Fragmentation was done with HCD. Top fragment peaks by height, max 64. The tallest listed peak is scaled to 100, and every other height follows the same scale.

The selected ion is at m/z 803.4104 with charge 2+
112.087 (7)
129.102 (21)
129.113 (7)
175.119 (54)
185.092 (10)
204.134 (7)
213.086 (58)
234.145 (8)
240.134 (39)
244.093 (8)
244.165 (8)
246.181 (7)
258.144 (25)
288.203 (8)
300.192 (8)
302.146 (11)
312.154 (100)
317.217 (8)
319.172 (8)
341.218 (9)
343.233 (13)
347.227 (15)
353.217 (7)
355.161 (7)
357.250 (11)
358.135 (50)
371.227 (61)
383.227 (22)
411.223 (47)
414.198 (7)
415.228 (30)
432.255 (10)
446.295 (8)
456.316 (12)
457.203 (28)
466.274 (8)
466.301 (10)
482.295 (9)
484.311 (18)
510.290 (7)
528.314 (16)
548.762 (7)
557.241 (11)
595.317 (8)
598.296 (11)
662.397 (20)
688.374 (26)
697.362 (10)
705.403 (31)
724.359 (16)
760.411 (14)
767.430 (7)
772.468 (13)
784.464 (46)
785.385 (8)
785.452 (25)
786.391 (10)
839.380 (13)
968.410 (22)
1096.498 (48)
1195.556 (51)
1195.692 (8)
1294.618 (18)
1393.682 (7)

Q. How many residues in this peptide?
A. Residues: 13.

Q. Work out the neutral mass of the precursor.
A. 1604.806 Da; that is (m/z − 1.00728) times 2.

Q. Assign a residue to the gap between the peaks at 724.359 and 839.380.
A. It works out to 115.021, which fits aspartate (D) (residue mass 115.027).

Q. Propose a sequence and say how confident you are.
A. PDVVVKEDEEYKR
Certainty: firm

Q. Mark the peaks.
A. immonium R-NH3 112.087; immonium R 129.113; y1 175.119; a2 185.092; b2 213.086; b3 312.154; a4 383.227; b4 411.223; y3 466.274; a5 482.295; b5 510.290; y8++ 548.762; y4 595.317; y9++ 598.296; y11++ 697.362; y5 724.359; b7 767.430; y6 839.380

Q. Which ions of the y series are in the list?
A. y1, y3, y4, y5, y6, y8, y9 and y11.

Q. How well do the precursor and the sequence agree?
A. We calculate m/z 803.4096, so the error is +1.0 ppm.